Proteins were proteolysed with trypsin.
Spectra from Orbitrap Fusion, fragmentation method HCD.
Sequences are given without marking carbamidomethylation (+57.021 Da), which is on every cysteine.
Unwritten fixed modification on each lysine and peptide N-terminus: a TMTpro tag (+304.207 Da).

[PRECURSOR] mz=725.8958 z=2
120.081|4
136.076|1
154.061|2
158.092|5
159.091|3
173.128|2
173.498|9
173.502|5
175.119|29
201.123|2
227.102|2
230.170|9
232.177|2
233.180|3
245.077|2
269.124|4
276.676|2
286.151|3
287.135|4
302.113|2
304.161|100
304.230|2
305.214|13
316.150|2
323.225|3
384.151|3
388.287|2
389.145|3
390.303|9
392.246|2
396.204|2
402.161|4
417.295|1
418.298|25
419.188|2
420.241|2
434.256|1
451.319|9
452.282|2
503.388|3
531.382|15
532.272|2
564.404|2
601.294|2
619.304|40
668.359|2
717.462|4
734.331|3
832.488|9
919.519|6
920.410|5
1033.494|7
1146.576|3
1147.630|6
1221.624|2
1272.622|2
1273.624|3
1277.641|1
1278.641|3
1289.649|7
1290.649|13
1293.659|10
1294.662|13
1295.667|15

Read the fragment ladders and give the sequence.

The precursor has m/z 725.8958 and charge 2+, which gives a neutral mass of 1449.777 Da.

y ions in order from the C-terminus, measured from water plus a proton (19.018):
y1 175.119: +156.101 = R
y2 304.161: +129.042 = E
y3 419.188: +115.027 = D
y4 532.272: +113.084 = L/I
y5 619.304: +87.032 = S
y6 734.331: +115.027 = D
y7 920.410: +186.079 = W
y8 1033.494: +113.084 = L/I
Mass difference, last y ion to MH+: 417.29 = L/I with the terminal +304.21

b-ion ladder, read starting at the N-terminus, from a single proton (1.007):
b1 418.298: +417.291 = L/I with the terminal +304.21
b2 531.382: +113.084 = L/I
b3 717.462: +186.080 = W
b4 832.488: +115.026 = D
b5 919.519: +87.031 = S
b7 1147.630: +228.111 = a gap that may be D + L/I, or E + V, or M + P (this step gives no order)
MH+ minus water minus the last b ion: 285.14 = a gap that may be E + R, or V + W (this step gives no order)

The matched sequence, LIWDSLDER, has a theoretical mass of 1449.779 Da. The mass differences alone cannot distinguish L from I.

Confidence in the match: high
Assignments: 158.092: y1-17, 159.091: W immonium, 173.128: internal SL-28, 175.119: y1, 201.123: internal SL, 245.077: internal DE, 286.151: y2-18, 287.135: y2-17, 302.113: internal WD, 304.161: y2, 305.214: cleaved tag, 316.150: internal DSL, 389.145: internal WDS, 390.303: a1, 402.161: y3-17, 418.298: b1, 419.188: y3, 503.388: a2, 531.382: b2, 532.272: y4, 601.294: y5-18, 619.304: y5, 717.462: b3, 734.331: y6, 832.488: b4, 919.519: b5, 920.410: y7, 1033.494: y8, 1147.630: b7